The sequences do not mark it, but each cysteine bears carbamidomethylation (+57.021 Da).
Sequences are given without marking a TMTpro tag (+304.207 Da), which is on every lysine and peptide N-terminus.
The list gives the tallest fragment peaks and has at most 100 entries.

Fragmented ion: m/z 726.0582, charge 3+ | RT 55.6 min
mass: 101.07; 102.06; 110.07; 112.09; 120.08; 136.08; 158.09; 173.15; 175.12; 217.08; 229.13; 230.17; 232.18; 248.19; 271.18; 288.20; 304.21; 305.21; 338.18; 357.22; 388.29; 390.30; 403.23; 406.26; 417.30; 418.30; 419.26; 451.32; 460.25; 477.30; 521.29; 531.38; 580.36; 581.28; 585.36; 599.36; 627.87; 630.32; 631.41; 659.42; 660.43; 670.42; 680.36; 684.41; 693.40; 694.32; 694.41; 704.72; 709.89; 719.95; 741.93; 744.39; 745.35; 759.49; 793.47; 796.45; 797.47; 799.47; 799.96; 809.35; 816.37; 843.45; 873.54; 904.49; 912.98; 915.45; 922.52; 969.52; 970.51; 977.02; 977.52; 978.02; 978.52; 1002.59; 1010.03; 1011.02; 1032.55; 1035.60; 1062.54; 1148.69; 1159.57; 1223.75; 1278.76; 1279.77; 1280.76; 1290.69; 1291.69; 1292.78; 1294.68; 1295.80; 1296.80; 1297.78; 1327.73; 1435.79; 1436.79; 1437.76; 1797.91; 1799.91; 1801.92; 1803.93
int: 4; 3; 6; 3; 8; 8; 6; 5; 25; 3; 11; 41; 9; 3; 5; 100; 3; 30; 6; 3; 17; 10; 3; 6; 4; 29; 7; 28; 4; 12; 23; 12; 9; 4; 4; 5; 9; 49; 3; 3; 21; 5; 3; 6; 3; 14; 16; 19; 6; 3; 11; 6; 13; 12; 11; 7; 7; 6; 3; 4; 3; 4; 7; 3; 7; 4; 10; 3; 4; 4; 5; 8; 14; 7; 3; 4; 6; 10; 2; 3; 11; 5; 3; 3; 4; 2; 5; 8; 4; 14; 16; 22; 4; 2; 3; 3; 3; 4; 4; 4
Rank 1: TDKPFGIN[Deamidated]GSM[Oxidation]DLR
Confidence: 0.99
Share of listed intensity explained: 39%
Order not fixed by the main ion series: P4-F5, G9-M11
Annotation: y2 288.20 | y6-CH4SO 630.32 | whole tag 305.21 | y1 175.12 | b2 521.29 | prec-CH4SO(3+) 704.72 | y6 694.32 | y7-CH4SO 745.35 | b3(2+) 477.30 | b8(2+) 741.93 | y11-CH4SO 1159.57 | b6(2+) 627.87 | F immonium 120.08 | b7(2+) 684.41 | y1-NH3 158.09 | b1 406.26 | y2-NH3 271.18 | b5(2+) 599.36 | y7 809.35 | y9-CH4SO 915.45 | R-NH3 immonium 112.09 | y3 403.23

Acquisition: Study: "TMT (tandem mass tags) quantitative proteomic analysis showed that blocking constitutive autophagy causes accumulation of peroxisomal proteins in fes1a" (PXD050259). Sample from Arabidopsis thaliana. Recorded for this sample: material: seedlings; medium: MS solid medium. Proteins were digested with trypsin. Which instrument and fragmentation? Q Exactive HF and HCD.